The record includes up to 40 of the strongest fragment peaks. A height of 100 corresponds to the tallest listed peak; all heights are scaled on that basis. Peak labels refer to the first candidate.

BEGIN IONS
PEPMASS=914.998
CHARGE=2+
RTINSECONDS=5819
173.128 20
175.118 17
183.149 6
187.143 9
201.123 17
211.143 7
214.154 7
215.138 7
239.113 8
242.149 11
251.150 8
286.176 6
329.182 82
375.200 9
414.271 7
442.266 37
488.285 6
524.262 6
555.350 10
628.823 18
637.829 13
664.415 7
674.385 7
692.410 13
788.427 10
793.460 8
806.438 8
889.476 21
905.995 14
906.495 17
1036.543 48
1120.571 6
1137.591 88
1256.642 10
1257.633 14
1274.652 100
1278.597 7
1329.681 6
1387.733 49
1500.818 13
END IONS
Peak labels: a(2) 173.128 | y(1) 175.118 | b(2) 201.123 | int(LQ-28) 214.154 | int(HT) 239.113 | int(LQ) 242.149 | int(LH) 251.150 | b(3) 329.182 | y(3) 375.200 | a(4) 414.271 | b(4) 442.266 | y(4) 488.285 | b(5) 555.350 | y(11)-18^2+ 628.823 | y(11)^2+ 637.829 | a(6) 664.415 | y(6) 674.385 | b(6) 692.410 | y(7) 788.427 | b(7) 793.460 | y(8) 889.476 | precursor-18^2+ 905.995 | precursor-17^2+ 906.495 | y(9) 1036.543 | y(10)-17 1120.571 | y(10) 1137.591 | y(11)-18 1256.642 | y(11)-17 1257.633 | y(11) 1274.652 | y(12) 1387.733 | y(13) 1500.818
Candidate: SLQILHTFTNSVIAER
Chance of being right: 99%
Elemental formula: C81H133N23O25
Explained intensity: 92%
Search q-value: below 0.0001
Protein: Cytochrome P450 4V2 (CYP4V2, Q6ZWL3)
Protein's organism: Homo sapiens
Neutral mass: 1827.981 Da

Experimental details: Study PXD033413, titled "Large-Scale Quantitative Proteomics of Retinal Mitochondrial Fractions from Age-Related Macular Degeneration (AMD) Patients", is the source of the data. Organism of origin: Homo sapiens. The sample: material: retinal pigment epithelium, organelle-enriched fraction; clinical group: no AMD (Minnesota Grading System stage 1). Protein cleavage by trypsin. MS instrument: Orbitrap Fusion Lumos.